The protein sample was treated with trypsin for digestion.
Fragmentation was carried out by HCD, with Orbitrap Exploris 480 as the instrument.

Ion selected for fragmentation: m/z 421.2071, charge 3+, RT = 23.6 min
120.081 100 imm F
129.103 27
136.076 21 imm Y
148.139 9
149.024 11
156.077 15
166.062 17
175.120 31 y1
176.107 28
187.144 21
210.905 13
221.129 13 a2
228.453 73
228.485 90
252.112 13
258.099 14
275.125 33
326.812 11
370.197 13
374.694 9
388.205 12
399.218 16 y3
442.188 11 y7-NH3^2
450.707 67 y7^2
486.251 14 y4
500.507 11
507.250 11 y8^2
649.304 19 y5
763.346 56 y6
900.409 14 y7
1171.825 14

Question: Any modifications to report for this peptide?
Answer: None to report.

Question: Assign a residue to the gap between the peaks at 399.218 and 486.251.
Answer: Observed 87.033, residue mass 87.032, matched to serine (S).

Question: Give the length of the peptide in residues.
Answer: Residues: 10.

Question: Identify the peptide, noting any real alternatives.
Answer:
1. FTIHNYSHSR (0.99)